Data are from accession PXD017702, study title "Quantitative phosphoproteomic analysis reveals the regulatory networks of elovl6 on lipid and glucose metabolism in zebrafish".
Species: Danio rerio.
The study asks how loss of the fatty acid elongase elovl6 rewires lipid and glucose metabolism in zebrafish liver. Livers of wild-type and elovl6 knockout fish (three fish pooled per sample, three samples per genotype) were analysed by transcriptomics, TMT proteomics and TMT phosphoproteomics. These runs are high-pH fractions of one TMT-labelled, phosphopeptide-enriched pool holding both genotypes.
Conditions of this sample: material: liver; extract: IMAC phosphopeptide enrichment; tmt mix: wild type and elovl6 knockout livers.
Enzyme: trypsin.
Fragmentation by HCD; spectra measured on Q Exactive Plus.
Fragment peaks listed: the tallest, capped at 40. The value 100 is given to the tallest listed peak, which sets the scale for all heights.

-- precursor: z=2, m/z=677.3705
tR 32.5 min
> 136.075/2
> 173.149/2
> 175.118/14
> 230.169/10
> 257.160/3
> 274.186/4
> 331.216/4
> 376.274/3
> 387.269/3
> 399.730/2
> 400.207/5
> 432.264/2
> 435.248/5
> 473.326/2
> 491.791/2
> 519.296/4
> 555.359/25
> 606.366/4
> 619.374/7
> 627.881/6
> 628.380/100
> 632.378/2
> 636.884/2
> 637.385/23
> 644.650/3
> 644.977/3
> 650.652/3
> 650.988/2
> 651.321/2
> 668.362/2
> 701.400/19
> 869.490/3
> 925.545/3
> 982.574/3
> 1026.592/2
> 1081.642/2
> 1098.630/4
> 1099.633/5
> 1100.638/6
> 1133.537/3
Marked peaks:
* 175.118 = y1 +R
* 274.186 = y2 +V
* 387.269 = y3 +L
* 555.359 = y5 +PA
* 331.216 = b1 +(+229.16)-T
* 432.264 = b2 +T
* 519.296 = b3 +S
* 632.378 = b4 +I
* 257.160 = y2-NH3
* 925.545 = y9-H3PO4
* 701.400 = b5-H3PO4
* 869.490 = b7-H3PO4
* 982.574 = b8-H3PO4
* 1081.642 = b9-H3PO4
* 628.380 = precursor-H3PO4^2
* 668.362 = precursor-H2O^2
* 230.169 = intact tag
Likeliest peptide: (+229.16)-TTSIS(+79.97)PALVR
Assignment confidence: 0.99
Alternative assignments: none
Modified residues: a TMT 6/10/11-plex tag on the N-terminus and phosphorylation on S5
Molecular formula: C53[13C]4H102N14[15N]O20P
Calculated mass: 1352.7268 Da
Cleavages seen: 8 of 9
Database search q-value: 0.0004
Source protein: non-specific serine/threonine protein kinase (tnikb, A0A8M2BA19)
Position in protein: 793-802
Taxon: Danio rerio